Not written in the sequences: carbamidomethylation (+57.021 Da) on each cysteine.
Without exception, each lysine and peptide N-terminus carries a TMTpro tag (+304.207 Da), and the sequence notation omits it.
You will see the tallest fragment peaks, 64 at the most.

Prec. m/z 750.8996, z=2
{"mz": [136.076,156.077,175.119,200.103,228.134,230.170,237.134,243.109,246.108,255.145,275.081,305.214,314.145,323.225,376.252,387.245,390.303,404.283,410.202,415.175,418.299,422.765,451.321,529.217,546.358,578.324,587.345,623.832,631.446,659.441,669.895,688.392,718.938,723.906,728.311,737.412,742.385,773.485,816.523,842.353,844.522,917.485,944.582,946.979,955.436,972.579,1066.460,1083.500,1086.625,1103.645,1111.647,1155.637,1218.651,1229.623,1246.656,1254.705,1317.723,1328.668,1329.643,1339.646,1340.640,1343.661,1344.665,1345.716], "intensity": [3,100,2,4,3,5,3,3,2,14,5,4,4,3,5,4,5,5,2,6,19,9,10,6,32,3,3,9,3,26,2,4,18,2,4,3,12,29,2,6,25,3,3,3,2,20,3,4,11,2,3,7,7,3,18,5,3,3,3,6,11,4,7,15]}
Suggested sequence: LQINAQNCVH (0.99)
Monoisotopic mass: 1499.7839 Da | Share of listed intensity explained: 72% | Backbone bonds with an ion: 9 of 9 | From protein: Electron transfer flavoprotein-ubiquinone oxidoreductase, mitochondrial (Etfdh, Q921G7) | Taxon: Mus musculus | Measured neutral mass: 1499.785 Da | Cleavage: one end was not made by the enzyme | Order not fixed by the main ion series: none
Peak identities: 156.08 = y(1), 200.10 = internal-AQ, 228.13 = internal-IN, 237.13 = y(2)-H2O, 243.11 = internal-QN, 255.15 = y(2), 275.08 = internal-NC, 305.21 = cleaved tag, 314.15 = internal-NAQ, 390.30 = a(1), 415.18 = y(3), 418.30 = b(1), 529.22 = y(4), 546.36 = b(2), 631.45 = a(3), 659.44 = b(3), 728.31 = y(6), 742.39 = p-NH3 2+, 773.49 = b(4), 816.52 = a(5), 842.35 = y(7), 844.52 = b(5), 944.58 = a(6), 955.44 = y(8), 972.58 = b(6), 1083.50 = y(9), 1086.63 = b(7), 1218.65 = a(8), 1229.62 = b(8)-NH3, 1246.66 = b(8), 1317.72 = a(9), 1345.72 = b(9)

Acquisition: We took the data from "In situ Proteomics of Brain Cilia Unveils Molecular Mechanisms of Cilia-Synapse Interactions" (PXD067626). Sample from Mus musculus. Conditions of this sample: extract: streptavidin-enriched biotinylated proteins; fraction: fraction 6. The proteins had been digested by trypsin. Fragmented using HCD.